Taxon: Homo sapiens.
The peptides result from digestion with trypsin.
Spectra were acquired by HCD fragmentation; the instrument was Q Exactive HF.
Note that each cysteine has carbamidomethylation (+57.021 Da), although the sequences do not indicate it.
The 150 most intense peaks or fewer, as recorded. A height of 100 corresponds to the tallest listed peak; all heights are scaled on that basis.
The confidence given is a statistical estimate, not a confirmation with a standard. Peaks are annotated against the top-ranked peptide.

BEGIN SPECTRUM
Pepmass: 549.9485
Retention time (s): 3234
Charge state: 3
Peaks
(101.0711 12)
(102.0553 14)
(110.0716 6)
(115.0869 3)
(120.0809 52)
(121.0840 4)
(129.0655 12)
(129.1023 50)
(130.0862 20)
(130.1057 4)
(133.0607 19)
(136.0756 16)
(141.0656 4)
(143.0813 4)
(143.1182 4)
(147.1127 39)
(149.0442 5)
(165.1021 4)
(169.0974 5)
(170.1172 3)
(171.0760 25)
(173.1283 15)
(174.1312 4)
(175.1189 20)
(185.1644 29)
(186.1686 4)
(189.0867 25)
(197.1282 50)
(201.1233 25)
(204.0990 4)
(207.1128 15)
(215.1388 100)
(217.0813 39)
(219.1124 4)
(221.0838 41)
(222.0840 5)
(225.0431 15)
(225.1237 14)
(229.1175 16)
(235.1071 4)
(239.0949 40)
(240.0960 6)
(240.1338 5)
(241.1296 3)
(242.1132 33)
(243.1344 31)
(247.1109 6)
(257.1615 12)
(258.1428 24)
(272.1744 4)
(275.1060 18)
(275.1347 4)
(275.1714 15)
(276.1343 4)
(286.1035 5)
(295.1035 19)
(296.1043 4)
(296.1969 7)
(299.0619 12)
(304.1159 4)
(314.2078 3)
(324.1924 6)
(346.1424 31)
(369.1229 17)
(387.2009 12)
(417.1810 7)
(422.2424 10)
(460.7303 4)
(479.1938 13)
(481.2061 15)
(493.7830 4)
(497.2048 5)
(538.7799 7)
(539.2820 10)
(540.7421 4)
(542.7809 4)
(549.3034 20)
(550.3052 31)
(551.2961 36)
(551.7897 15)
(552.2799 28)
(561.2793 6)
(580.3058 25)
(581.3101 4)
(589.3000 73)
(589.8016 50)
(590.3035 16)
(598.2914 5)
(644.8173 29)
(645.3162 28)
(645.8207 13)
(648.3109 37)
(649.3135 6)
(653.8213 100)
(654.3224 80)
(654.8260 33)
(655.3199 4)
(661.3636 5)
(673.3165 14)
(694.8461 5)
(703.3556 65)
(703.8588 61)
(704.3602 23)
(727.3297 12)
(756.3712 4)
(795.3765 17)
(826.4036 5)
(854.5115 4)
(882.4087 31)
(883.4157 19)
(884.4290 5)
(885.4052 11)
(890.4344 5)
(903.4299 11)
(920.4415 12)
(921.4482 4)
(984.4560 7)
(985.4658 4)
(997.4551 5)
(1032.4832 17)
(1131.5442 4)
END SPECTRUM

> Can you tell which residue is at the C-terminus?
Lysine [K].

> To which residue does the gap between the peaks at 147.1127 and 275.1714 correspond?
A difference of 128.0587 is observed; it matches glutamine (Q), residue mass 128.0586.

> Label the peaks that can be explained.
147.1127,y1
275.1714,y2
422.2424,y3
580.3058,y5
920.4415,y9
460.7303,y9(2+)
538.7799,y10(2+)
589.3000,y11(2+)
653.8213,y12(2+)
703.3556,y13(2+)
243.1344,b2
129.1023,y1-H2O
130.0862,y1-NH3
257.1615,y2-H2O
258.1428,y2-NH3
903.4299,y9-NH3
644.8173,y12-H2O(2+)
694.8461,y13-NH3(2+)
225.1237,b2-H2O
324.1924,b3-H2O
102.0553,a1
215.1388,a2
314.2078,a3
387.2009,int. ETR
101.0711,imm(Q)
120.0809,imm(F)
121.0840,imm(F)+i
130.1057,y1-H2O+i
581.3101,y5+i
589.8016,y11(2+)+i
590.3035,y11(2+)+2i
645.3162,y12-H2O(2+)+i
645.8207,y12-H2O(2+)+2i
654.3224,y12(2+)+i
654.8260,y12(2+)+2i
703.8588,y13(2+)+i
704.3602,y13(2+)+2i
921.4482,y9+i

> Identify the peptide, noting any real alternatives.
ELVETRPAGDGTFQK (0.99)

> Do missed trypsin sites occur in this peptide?
No missed sites.

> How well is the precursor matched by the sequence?
The error is -1.7 ppm, given a calculated m/z of 549.9494.

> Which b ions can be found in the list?
b2.